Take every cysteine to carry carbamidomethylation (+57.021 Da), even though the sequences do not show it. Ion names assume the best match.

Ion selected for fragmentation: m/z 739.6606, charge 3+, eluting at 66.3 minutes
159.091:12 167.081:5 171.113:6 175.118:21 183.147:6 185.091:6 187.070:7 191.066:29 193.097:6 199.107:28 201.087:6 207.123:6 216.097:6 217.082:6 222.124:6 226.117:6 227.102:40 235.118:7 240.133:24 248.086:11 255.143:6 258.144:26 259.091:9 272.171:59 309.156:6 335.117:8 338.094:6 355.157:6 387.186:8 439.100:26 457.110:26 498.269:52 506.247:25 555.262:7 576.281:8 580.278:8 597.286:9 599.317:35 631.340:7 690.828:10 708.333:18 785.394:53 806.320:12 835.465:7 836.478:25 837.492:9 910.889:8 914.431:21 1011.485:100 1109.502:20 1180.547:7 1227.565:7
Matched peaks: 175.12 (y1 +R), 272.17 (y2 +P), 498.27 (y4 +PE), 599.32 (y5 +T), 785.39 (y6 +W), 914.43 (y7 +E), 1011.49 (y8 +P), 506.25 (y8 2+), 1227.57 (y10 +SE), 806.32 (b7), 255.14 (y2-NH3), 580.28 (b6-H3PO4), 708.33 (b7-H3PO4), 167.08 (PS-H2O internal), 171.11 (TP-CO internal), 185.09 (PS internal), 199.11 (TP internal), 217.08 (SE internal), 226.12 (QP internal), 227.10 (EP internal), 159.09 (imm(W))
Likeliest peptide: NGS[Phospho]PNKQPSSEPEWTPEPR
Conf.: very high
Mods: phosphorylation on S3 | Elemental formula: C91H138N27O36P | Precursor mass error: +2.9 ppm | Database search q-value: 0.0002 | Precursor neutral mass: 2215.960 Da | Order not shown by the fragments: N1-Q7, P8-S9, S10-E11, P16-E17

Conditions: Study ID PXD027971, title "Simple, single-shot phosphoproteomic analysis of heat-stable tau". Species listed for the study: Macaca mulatta and Rattus norvegicus. The sample: material: dorsolateral prefrontal cortex; time: 7 years of age; age group: young; extract: heat-stable fraction, TiO2 phosphopeptide enrichment. The protease here was trypsin. Tandem mass spectra were obtained on Q Exactive.